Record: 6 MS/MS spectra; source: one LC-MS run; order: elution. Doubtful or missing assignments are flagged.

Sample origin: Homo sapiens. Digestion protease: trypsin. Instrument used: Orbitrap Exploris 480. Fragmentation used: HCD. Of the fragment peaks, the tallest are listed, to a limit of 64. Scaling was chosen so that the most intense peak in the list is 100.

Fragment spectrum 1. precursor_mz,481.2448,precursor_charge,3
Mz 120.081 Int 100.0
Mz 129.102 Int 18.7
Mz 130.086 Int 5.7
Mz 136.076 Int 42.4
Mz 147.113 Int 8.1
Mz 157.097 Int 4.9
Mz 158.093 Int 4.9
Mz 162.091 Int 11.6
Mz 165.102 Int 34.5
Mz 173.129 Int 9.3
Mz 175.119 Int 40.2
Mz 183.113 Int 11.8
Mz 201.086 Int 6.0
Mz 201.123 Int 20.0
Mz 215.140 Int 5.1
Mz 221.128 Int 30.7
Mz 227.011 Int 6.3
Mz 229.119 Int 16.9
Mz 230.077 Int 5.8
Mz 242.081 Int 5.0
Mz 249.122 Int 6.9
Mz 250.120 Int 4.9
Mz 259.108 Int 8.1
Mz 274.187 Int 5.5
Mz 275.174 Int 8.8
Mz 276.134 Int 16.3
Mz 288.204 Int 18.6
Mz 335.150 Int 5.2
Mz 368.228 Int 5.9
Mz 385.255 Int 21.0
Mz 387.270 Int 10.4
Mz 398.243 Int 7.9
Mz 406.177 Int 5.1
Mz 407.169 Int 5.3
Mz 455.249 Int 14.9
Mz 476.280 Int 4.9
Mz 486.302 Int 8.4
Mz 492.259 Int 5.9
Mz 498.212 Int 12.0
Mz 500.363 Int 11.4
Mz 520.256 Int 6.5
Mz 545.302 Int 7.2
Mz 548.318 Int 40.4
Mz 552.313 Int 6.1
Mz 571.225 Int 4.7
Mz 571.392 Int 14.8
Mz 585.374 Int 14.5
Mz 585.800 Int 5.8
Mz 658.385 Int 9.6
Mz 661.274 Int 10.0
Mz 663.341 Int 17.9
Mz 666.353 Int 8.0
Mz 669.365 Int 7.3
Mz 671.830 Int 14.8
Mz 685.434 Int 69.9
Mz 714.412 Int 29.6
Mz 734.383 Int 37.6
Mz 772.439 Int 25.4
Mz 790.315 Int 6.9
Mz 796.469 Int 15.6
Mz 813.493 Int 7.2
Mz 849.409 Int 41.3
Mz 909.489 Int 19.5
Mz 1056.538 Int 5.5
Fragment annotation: 175.119 = y1; 288.204 = y2; 545.302 = y4; 658.385 = y5; 772.439 = y6; 909.489 = y7; 455.249 = y7^2; 1056.538 = y8; 585.800 = y9^2; 671.830 = y11^2; 157.097 = b2; 158.093 = y1-17; 129.102 = a2; 120.081 = imm. F
Proposed peptides: {"VGN(deam)NFHNLQEIR": "highly likely", "VGNN(deam)FHNLQEIR": "less likely"}
The peaks do not settle the modification site.

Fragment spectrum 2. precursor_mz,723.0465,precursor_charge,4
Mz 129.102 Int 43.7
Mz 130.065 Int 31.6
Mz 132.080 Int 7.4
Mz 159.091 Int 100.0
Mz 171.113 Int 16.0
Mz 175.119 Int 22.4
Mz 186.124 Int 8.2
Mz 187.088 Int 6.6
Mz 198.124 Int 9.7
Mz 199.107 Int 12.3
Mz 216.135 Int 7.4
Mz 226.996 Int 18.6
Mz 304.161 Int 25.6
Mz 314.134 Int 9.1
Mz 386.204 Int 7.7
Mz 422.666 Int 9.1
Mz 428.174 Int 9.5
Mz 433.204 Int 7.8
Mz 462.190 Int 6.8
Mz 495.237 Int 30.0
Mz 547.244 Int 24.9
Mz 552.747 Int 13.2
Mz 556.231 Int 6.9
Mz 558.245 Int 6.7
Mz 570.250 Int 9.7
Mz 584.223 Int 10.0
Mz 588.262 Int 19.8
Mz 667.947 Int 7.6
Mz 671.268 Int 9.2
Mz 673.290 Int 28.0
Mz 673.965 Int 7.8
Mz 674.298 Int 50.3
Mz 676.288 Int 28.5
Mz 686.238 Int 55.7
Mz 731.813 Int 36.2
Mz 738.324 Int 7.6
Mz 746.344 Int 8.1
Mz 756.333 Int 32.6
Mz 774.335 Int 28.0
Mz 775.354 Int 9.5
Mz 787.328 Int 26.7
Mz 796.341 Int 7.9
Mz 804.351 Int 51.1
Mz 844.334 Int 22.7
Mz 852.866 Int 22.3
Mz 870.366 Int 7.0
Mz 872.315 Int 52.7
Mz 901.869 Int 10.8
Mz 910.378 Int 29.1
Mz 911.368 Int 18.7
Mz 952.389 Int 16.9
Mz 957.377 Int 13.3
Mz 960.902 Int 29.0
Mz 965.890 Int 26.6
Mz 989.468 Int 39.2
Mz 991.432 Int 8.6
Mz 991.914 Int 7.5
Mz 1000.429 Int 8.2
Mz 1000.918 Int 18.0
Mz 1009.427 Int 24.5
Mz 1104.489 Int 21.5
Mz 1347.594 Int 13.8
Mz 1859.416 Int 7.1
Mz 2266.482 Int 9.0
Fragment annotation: 175.119 = y1; 304.161 = y2; 433.204 = y3; 547.244 = y4; 676.288 = y5; 804.351 = y6; 989.468 = y8; 495.237 = y8^2; 1104.489 = y9; 552.747 = y9^2; 1347.594 = y11; 674.298 = y11^2; 731.813 = y12^2; 852.866 = y14^2; 910.378 = y15^2; 960.902 = y16^2; 1009.427 = y17^2; 673.290 = y17^3; 216.135 = b2; 686.238 = b6; 872.315 = b7; 787.328 = y6-17; 952.389 = y16-17^2; 1000.429 = y17-18^2; 1000.918 = y17-17^2; 198.124 = b2-18; 199.107 = b2-17; 386.204 = b4-98; 588.262 = b6-98; 774.335 = b7-98; 584.223 = b10-18^2; 901.869 = b16-98^2; 186.124 = internal GK; 314.134 = internal PTD; 671.268 = internal PTDNQD; 159.091 = imm. W
Proposed peptides: {"KSS(ph)TSDWPTDNQDGWDGKQENEER": "more likely than not", "KSSTS(ph)DWPTDNQDGWDGKQENEER": "less likely", "KSST(ph)SDWPTDNQDGWDGKQENEER": "less likely"}
The peaks do not settle the modification site.

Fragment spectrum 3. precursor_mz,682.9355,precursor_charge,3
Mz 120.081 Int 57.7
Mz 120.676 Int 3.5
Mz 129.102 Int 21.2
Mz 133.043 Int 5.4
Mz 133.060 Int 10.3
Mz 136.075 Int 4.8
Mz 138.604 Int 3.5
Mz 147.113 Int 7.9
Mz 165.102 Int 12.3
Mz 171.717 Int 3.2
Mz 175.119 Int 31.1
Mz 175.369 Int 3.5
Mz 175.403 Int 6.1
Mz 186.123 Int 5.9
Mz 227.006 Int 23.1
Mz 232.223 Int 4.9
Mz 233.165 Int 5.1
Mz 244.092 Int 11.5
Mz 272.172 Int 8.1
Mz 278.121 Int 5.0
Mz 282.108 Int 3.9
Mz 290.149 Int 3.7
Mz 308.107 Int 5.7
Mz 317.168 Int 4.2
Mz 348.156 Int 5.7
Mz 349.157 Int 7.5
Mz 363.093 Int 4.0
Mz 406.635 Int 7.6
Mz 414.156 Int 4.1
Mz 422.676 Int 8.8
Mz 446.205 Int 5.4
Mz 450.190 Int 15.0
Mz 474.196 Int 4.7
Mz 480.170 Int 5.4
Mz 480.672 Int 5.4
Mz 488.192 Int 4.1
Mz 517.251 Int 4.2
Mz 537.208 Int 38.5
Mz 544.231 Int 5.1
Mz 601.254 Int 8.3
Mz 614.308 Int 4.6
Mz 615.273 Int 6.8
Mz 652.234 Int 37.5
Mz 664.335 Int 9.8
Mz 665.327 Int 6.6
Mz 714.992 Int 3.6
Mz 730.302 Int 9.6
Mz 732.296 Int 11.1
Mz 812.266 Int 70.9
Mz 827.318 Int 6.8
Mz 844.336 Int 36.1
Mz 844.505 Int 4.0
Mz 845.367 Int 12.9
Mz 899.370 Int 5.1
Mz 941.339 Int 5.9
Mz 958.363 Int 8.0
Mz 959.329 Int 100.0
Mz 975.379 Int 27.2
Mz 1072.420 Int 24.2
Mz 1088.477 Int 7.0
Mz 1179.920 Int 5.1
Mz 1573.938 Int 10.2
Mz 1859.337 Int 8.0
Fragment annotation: 175.119 = y1; 290.149 = y2; 537.208 = y4; 652.234 = y5; 812.266 = y6; 406.635 = y6^2; 959.329 = y7; 480.170 = y7^2; 1072.420 = y8; 244.092 = b2; 544.231 = b5; 615.273 = b6; 730.302 = b7; 844.336 = b8; 422.676 = b8^2; 975.379 = b9; 488.192 = b9^2; 1088.477 = b10; 941.339 = y7-18; 827.318 = b8-17; 414.156 = b8-17^2; 958.363 = b9-17; 186.123 = internal GK; 308.107 = internal FC(cam); 120.081 = imm. F; 133.043 = imm. C(cam); 480.672 = y7^2+i
Proposed peptides: {"DQGKN(deam)ADNMLFC(cam)DSC(cam)DR": "highly likely"}

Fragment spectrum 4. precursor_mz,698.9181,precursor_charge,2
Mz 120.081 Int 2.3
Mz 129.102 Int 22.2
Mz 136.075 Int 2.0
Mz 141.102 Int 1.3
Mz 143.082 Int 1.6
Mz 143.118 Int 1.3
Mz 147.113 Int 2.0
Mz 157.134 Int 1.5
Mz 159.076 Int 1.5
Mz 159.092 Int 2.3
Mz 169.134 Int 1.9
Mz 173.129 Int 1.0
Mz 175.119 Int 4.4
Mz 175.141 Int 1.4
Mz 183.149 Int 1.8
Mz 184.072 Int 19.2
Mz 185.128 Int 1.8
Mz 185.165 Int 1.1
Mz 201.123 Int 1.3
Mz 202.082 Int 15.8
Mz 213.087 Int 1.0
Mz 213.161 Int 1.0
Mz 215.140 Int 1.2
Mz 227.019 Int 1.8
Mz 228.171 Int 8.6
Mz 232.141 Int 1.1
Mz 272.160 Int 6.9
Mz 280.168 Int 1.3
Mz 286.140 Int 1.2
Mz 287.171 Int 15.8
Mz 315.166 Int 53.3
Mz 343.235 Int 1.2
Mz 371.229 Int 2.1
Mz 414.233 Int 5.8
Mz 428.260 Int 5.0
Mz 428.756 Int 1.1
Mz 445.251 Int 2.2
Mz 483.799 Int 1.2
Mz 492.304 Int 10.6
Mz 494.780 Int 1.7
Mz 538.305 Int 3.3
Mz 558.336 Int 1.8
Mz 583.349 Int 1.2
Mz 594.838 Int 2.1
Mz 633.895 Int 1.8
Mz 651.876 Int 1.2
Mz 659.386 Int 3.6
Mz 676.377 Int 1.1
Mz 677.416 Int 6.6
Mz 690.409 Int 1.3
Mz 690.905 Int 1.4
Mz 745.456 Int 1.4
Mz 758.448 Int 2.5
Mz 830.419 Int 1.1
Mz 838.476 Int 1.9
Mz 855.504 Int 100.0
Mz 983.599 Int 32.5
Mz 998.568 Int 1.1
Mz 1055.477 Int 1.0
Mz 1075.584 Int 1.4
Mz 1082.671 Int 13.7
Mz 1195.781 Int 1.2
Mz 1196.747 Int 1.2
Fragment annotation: 175.119 = y1; 232.141 = y2; 445.251 = y4; 558.336 = y5; 659.386 = y6; 758.448 = y7; 855.504 = y8; 428.260 = y8^2; 983.599 = y9; 492.304 = y9^2; 1082.671 = y10; 633.895 = y12^2; 202.082 = b2; 315.166 = b3; 414.233 = b4; 583.349 = b11^2; 838.476 = y8-17; 184.072 = b2-18; 287.171 = a3; 690.409 = precursor-17^2; 157.134 = internal AL-28; 173.129 = internal VT-28; 185.128 = internal AL; 185.165 = internal LV-28; 201.123 = internal VT; 213.161 = internal LV; 215.140 = internal TI; 228.171 = internal VK; 690.905 = precursor-17^2+i
Proposed peptides: {"(carb)-SALVKPVTINVGR": "highly likely"}

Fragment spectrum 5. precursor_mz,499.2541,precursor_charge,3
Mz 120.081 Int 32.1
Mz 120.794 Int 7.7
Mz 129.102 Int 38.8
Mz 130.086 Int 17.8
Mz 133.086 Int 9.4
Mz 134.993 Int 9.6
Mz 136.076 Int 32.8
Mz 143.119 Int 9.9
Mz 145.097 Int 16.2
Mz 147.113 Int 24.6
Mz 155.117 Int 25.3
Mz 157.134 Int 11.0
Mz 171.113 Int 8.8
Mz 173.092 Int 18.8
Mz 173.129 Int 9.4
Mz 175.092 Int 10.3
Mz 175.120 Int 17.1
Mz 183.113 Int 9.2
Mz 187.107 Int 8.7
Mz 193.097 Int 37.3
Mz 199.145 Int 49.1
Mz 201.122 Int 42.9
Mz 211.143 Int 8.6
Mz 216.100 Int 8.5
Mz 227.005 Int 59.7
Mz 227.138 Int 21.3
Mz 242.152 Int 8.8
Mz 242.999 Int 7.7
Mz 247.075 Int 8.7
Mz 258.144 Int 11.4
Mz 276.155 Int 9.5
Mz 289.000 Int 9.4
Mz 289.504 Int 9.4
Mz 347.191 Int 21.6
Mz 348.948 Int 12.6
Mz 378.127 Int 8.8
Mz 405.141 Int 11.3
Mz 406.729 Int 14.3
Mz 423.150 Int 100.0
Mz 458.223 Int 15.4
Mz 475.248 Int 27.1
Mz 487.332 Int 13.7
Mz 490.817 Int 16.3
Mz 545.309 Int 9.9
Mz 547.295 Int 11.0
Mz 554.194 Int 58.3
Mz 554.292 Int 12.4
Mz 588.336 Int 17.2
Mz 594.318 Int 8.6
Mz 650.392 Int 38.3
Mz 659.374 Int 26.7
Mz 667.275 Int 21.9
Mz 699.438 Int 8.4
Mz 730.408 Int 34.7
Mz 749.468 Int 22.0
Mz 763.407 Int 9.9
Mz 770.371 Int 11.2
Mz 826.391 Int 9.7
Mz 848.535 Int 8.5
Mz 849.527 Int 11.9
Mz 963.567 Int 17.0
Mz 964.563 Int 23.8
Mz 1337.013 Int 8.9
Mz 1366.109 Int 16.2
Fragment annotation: 147.113 = y1; 276.155 = y2; 347.191 = y3; 475.248 = y4; 588.336 = y5; 659.374 = y6; 730.408 = y7; 423.150 = b3; 554.194 = b4; 667.275 = b5; 129.102 = y1-18; 130.086 = y1-17; 258.144 = y2-18; 458.223 = y4-17; 406.729 = y8-17^2; 405.141 = b3-18; 193.097 = a1; 242.152 = internal VAA; 136.076 = imm. Y
Proposed peptides: {"(cam)-YSDMIVAAIQAEK": "more likely than not"}

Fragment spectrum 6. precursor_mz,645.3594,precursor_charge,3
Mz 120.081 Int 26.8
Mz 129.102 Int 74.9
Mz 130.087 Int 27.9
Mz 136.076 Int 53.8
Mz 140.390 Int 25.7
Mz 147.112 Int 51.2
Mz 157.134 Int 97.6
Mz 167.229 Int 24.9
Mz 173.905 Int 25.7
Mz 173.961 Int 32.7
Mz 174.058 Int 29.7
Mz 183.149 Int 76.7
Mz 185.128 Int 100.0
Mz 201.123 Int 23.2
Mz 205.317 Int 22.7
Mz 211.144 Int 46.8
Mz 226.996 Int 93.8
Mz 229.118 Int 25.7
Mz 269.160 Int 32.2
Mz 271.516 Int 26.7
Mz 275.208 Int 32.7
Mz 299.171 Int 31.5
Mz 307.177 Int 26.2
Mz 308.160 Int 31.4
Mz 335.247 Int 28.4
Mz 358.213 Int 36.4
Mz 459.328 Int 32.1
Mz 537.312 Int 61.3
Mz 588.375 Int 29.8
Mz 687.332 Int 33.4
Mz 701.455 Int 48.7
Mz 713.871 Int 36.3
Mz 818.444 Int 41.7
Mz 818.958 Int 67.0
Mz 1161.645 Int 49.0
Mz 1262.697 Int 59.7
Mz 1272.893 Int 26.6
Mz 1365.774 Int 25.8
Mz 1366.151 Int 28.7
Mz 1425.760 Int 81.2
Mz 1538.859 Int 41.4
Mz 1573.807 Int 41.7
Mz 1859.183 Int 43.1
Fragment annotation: 147.112 = y1; 275.208 = y2; 459.328 = y4; 588.375 = y5; 701.455 = y6; 1161.645 = y9; 1262.697 = y10; 1425.760 = y11; 1538.859 = y12; 818.444 = y13^2; 185.128 = b2; 299.171 = b3; 129.102 = y1-18; 130.087 = y1-17; 157.134 = a2; 183.149 = internal PL-28; 211.144 = internal PL; 136.076 = imm. Y
Proposed peptides: {"LANPLYTEW(diox)ILEAIKK": "highly likely"}